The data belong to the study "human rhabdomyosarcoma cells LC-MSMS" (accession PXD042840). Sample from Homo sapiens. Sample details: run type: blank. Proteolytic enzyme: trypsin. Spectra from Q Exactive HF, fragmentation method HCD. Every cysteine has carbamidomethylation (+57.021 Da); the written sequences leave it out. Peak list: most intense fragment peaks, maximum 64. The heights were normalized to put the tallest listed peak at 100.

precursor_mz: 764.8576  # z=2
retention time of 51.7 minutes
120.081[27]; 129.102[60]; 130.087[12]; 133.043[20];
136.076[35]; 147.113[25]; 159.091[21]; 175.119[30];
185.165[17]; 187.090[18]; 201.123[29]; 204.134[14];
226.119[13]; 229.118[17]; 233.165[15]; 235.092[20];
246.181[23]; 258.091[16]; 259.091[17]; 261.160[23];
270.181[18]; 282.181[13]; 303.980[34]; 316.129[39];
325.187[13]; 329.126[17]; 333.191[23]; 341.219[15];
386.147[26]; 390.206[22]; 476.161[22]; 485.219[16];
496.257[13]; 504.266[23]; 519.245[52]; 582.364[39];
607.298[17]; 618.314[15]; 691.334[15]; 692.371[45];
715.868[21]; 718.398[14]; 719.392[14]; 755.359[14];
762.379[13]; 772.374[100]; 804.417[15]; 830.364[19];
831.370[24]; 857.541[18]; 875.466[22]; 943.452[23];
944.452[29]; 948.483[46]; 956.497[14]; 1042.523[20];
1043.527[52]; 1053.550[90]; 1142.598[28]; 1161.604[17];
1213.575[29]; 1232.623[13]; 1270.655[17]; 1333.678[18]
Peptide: WECPALPQGWER
Estimated confidence: strong, 90%
Competing matches: none
Chemical formula: C69H97N19O19S
Calculated mass: 1527.6929 Da
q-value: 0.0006
Protein match: Methyl-CpG-binding domain protein 3 (MBD3, O95983)
Protein positions: 6-17
Order not fixed by the main ion series: W1-E2, A5-L6, P7-E11
Fragment assignments: 133.043 -> immonium C(cam), 159.091 -> immonium W, 175.119 -> y1, 282.181 -> int(PAL), 316.129 -> b2, 329.126 -> int(CPA), 476.161 -> b3, 607.298 -> y10^2+, 772.374 -> y6, 956.497 -> y8, 1053.550 -> y9, 1213.575 -> y10
Likely interfering peptide: CPQVVISFYEER (2+, m/z 763.88): 258.091 -> b2, 386.147 -> b3, 485.219 -> b4, 830.364 -> y6, 943.452 -> y7, 1042.523 -> y8